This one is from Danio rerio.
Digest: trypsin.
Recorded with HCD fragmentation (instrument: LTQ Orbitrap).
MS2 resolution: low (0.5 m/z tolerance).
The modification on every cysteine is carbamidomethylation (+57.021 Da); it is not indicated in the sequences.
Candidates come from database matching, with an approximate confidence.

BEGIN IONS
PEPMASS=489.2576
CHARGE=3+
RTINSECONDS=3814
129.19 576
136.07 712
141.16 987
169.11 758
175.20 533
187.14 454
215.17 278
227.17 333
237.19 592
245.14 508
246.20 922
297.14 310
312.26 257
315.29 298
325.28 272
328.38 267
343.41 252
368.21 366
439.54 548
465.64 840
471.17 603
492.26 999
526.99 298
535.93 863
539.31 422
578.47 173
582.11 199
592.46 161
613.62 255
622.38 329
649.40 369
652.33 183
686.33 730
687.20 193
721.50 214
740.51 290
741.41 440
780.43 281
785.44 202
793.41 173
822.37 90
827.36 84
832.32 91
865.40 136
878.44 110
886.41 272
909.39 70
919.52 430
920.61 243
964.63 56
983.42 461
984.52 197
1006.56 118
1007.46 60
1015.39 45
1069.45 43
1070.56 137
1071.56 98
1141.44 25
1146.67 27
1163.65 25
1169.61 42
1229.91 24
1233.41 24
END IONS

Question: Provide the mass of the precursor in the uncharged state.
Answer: M = (m/z − 1.00728) × 3 = 1464.751 Da.

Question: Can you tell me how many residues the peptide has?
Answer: The peptide is 14 residues long.

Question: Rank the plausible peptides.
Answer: APAGVSPTVM[Oxidation]NLHR
Probability correct: 99%

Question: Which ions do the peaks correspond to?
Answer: {"y1 +R": 175.20, "y2 +H": 312.26, "y4 +NL": 539.31, "y5 +M[Oxidation]": 686.33, "y6 +V": 785.44, "y7 +T": 886.41, "y8 +P": 983.42, "y8²⁺": 492.26, "y9 +S": 1070.56, "y9²⁺": 535.93, "y10 +V": 1169.61, "y12²⁺ +AG": 649.40, "y13³⁺ +P": 465.64, "b2 +AP": 169.11, "b4 +AG": 297.14, "b9": 780.43, "y9-H2O²⁺": 526.99, "b10-H2O": 909.39, "a2": 141.16, "y5 M+1": 687.20, "y8 M+1": 984.52, "y9 M+1": 1071.56}